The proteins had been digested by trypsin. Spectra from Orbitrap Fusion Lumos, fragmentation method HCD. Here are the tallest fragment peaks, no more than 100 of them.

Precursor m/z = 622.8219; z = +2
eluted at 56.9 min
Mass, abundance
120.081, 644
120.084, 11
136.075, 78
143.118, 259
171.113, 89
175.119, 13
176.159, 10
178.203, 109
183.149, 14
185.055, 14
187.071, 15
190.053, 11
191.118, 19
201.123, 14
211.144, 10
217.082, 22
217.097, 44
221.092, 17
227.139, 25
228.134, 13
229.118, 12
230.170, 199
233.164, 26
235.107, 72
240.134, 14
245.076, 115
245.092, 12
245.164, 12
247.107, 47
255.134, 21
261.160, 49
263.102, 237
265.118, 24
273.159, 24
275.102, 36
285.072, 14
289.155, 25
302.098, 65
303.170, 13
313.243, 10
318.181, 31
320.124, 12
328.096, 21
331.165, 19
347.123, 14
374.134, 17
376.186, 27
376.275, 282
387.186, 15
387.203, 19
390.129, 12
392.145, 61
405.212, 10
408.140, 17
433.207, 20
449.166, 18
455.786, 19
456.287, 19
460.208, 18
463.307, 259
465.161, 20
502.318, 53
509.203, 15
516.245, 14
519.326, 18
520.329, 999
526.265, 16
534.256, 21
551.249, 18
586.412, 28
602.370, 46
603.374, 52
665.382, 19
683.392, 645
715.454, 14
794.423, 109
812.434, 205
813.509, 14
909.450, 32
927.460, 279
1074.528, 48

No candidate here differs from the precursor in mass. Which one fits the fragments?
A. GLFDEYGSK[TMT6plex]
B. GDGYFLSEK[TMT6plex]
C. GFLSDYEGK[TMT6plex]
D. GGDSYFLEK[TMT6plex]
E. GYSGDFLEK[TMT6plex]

Answer A: GLFDEYGSK[TMT6plex]. Matched b and y ions stand at 10 for A, 1 for B, 4 for C, 1 for D and 2 for E.

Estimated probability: 99%
Fragment matches: 376.28 -> y1+, 463.31 -> y2+, 520.33 -> y3+, 683.39 -> y4+, 812.43 -> y5+, 927.46 -> y6+, 1074.53 -> y7+, 171.11 -> b2+, 318.18 -> b3+, 433.21 -> b4+, 502.32 -> y3-H2O+, 665.38 -> y4-H2O+, 794.42 -> y5-H2O+, 909.45 -> y6-H2O+, 143.12 -> a2+, 405.21 -> a4+, 217.08 -> internal-DE-CO, 221.09 -> internal-YG, 233.16 -> internal-LF-CO, 235.11 -> internal-FD-CO, 245.08 -> internal-DE, 261.16 -> internal-LF, 263.10 -> internal-FD, 374.13 -> internal-FDE-H2O, 376.19 -> internal-LFD, 390.13 -> internal-DEY-H2O, 392.15 -> internal-FDE, 408.14 -> internal-DEY, 465.16 -> internal-DEYG, 120.08 -> imm(F), 136.08 -> imm(Y), 230.17 -> tag ion